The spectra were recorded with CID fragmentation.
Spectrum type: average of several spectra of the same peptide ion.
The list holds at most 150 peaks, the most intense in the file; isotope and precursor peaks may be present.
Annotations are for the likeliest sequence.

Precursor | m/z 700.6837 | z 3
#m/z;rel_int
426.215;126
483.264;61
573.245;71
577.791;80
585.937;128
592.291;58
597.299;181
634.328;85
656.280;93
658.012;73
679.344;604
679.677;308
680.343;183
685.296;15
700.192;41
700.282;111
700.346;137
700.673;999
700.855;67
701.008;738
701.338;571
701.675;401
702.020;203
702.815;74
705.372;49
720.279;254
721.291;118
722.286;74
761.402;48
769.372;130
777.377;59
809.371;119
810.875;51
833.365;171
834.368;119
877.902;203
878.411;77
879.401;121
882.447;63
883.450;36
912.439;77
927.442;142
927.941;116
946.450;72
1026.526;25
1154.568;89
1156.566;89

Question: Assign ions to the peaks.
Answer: 426.215 (y3 +HNR), 573.245 (y4 +M[+15.9949]), 720.279 (y5 +M[+15.9949]), 833.365 (y6 +L), 946.450 (y7 +L), 702.815 (y11²⁺), 809.371 (y13²⁺ +NV), 877.902 (y14²⁺ +H), 927.442 (y15²⁺ +V), 483.264 (b4), 597.299 (b5 +N), 912.439 (b8 +VSE), 1154.568 (b10 +LE), 577.791 (b10²⁺), 634.328 (b11²⁺ +L), 656.280 (y5-CH4SO), 769.372 (y6-CH4SO), 882.447 (y7-CH4SO), 777.377 (y13-CH4SO²⁺), 679.344 (b6-NH3), 700.673 (precursor³⁺), 680.343 (b6-NH3 isotope), 701.008 (precursor³⁺ isotope), 701.338 (precursor³⁺ 2nd isotope), 701.675 (precursor³⁺ 3rd isotope), 721.291 (y5 isotope), 722.286 (y5 2nd isotope), 834.368 (y6 isotope), 878.411 (y14²⁺ isotope), 883.450 (y7-CH4SO isotope), 927.941 (y15²⁺ isotope)

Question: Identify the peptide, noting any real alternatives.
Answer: FVVHNVSELELLM[+15.9949]M[+15.9949]HNR
ID confidence: 99%
Other contenders: -

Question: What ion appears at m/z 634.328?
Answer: The ion b11²⁺ gives the peak at m/z 634.328; it corresponds to the first 11 residues (FVVHNVSELEL), charge 2+.

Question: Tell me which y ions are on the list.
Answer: y3, y4, y5, y6, y7, y11, y13, y14 and y15.

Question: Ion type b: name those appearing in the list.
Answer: b4, b5, b8, b10 and b11.